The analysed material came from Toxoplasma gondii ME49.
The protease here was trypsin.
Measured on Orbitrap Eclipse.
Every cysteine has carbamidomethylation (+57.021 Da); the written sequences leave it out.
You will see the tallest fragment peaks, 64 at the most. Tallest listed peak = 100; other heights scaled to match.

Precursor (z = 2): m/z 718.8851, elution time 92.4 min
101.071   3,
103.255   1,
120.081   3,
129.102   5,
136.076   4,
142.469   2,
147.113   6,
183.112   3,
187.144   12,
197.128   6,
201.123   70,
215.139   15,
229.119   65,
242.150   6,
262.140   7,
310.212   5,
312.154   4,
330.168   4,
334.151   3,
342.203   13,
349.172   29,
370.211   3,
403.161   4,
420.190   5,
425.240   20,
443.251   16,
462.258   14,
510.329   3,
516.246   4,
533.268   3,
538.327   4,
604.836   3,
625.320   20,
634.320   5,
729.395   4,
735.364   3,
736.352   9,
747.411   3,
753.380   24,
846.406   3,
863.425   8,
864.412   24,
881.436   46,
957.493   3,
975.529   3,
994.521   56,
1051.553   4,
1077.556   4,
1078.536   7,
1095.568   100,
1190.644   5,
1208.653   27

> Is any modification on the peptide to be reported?
None to report.

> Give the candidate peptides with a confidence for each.
DLLTLQQYLSDK
Reliability: confident
Alternative assignments: none

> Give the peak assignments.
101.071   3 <imm. Q>,
103.255   1 <?>,
120.081   3 <?>,
129.102   5 <y1-H2O>,
136.076   4 <imm. Y>,
142.469   2 <?>,
147.113   6 <y1>,
183.112   3 <?>,
187.144   12 <internal LT-CO>,
197.128   6 <internal LT-H2O>,
201.123   70 <a2>,
215.139   15 <internal LT>,
229.119   65 <b2>,
242.150   6 <internal LQ>,
262.140   7 <y2>,
310.212   5 <?>,
312.154   4 <?>,
330.168   4 <?>,
334.151   3 <?>,
342.203   13 <b3>,
349.172   29 <y3>,
370.211   3 <internal LQQ>,
403.161   4 <?>,
420.190   5 <internal QQY>,
425.240   20 <b4-H2O>,
443.251   16 <b4>,
462.258   14 <y4>,
510.329   3 <?>,
516.246   4 <?>,
533.268   3 <?>,
538.327   4 <b5-H2O>,
604.836   3 <y10++>,
625.320   20 <y5>,
634.320   5 <?>,
729.395   4 <?>,
735.364   3 <y6-H2O>,
736.352   9 <y6-NH3>,
747.411   3 <?>,
753.380   24 <y6>,
846.406   3 <?>,
863.425   8 <y7-H2O>,
864.412   24 <y7-NH3>,
881.436   46 <y7>,
957.493   3 <?>,
975.529   3 <?>,
994.521   56 <y8>,
1051.553   4 <?>,
1077.556   4 <y9-H2O>,
1078.536   7 <y9-NH3>,
1095.568   100 <y9>,
1190.644   5 <y10-H2O>,
1208.653   27 <y10>

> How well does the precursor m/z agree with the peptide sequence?
Using the theoretical m/z of 718.8852, one obtains an error of -0.1 ppm.

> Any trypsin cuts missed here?
No, none.

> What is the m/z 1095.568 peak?
m/z 1095.568 is y9: the last 9 residues (TLQQYLSDK), charge 1+.

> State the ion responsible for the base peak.
The annotation at m/z 1095.568 is y9, which stands for the last 9 residues (TLQQYLSDK), charge 1+.